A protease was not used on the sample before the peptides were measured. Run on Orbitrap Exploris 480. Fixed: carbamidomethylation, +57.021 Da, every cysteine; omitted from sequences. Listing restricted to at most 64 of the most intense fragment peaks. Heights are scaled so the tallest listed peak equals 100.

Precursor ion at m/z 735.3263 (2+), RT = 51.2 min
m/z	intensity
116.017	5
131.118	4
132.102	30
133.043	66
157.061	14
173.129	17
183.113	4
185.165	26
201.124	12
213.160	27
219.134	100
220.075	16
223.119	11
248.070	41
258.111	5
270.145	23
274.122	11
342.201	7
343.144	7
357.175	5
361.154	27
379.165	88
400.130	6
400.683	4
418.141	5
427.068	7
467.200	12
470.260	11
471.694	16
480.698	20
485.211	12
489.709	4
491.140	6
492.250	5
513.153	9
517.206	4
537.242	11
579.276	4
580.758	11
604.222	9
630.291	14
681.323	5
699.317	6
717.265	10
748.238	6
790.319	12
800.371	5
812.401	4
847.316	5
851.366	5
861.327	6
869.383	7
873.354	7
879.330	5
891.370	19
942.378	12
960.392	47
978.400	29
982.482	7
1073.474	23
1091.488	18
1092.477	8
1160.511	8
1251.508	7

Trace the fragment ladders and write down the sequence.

Precursor neutral mass is 1468.638 Da (m/z 735.3263, charge state 2+).

We read the y series from the C-terminus, starting from water plus a proton (19.018):
y1 132.102: +113.084 = L/I
y2 219.134: +87.032 = S
y3 379.165: +160.031 = C(+57.02)
y4 492.250: +113.085 = L/I
y5 579.276: +87.026 = S
Remaining mass between the last y ion and MH+: 890.37 = an unresolved gap

The b-ion series, read from the N-terminus, with a start of 1.007 (one proton):
b2 213.160: +212.153 = a gap, perhaps L/I + V
b3 342.201: +129.041 = E
b4 470.260: +128.059 = Q
b5 630.291: +160.031 = C(+57.02)
b6 790.319: +160.028 = C(+57.02)
b7 891.370: +101.051 = T
b8 978.400: +87.030 = S
b9 1091.488: +113.088 = L/I
b10 1251.508: +160.020 = C(+57.02)
Last b -> MH+ - H2O (whole peptide): 200.13 = a gap, perhaps L/I + S, or T + V

Reading, N- to C-terminus: <gap 212.153>EQCCTSLCSL (unresolved stretches are given as masses). I and L are not distinguished.

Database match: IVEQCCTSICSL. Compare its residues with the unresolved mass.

212.153: IV, 212.152 by calculation
Whole peptide: calculated 1468.636 Da, measured 1468.638.

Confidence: confident
Assignments: 219.134 y2; 379.165 y3; 133.043 imm C(cam); 960.392 b8-H2O; 248.070 int CS; 132.102 y1; 978.400 b8; 213.160 b2; 361.154 y3-H2O; 185.165 a2; 1073.474 b9-H2O; 891.370 b7; 1091.488 b9; 220.075 int CS-CO; 630.291 b5; 201.124 y2-H2O; 790.319 b6; 470.260 b4; 274.122 int IC; 1251.508 b10; 873.354 b7-H2O; 342.201 b3; 400.130 int EQC-H2O; 258.111 int EQ; 492.250 y4; 418.141 int EQC; 357.175 int VEQ; 579.276 y5; 517.206 int VEQC